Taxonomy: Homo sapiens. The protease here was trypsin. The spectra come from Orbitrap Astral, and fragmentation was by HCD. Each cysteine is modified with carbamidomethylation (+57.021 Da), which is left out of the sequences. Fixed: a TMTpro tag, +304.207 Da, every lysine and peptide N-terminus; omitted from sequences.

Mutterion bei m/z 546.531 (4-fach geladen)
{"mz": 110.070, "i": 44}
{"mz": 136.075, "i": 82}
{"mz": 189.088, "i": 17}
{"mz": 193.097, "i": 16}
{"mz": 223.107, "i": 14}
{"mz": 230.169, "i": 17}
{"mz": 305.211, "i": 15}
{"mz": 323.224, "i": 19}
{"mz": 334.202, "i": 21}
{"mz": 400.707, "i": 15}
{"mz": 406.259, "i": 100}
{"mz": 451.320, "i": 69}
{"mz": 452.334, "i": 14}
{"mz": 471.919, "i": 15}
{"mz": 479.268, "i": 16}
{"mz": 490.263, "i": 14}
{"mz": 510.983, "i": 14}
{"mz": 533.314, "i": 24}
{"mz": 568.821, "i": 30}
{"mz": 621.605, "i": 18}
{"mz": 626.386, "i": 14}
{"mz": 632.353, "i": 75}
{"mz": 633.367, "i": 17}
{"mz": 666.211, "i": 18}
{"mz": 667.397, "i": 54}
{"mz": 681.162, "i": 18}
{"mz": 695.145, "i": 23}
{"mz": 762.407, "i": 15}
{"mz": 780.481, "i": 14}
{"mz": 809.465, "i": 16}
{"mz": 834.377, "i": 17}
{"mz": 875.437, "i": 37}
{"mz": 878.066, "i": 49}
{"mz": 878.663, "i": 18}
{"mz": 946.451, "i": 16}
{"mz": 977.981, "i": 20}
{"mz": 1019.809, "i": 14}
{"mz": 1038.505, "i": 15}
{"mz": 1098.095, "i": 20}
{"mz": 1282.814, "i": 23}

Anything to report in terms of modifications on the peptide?
No modification to report.

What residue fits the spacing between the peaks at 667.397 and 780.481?
Subtraction gives 113.084, which matches the residue mass of leucine or isoleucine (L/I) (113.084).

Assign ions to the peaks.
136.075 Y immonium, 334.202 y3²⁺, 406.259 b1, 451.320 y1, 632.353 b3, 667.397 y3, 780.481 y4, 875.437 b6, 1038.505 b7

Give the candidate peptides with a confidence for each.
TPEEGGYSYDISEK
How sure: 0.99

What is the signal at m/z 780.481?
m/z 780.481 is identified as y4, representing the last 4 residues (ISEK), charge 1+.

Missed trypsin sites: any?
Count: 0.

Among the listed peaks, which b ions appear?
b1, b3, b6 and b7.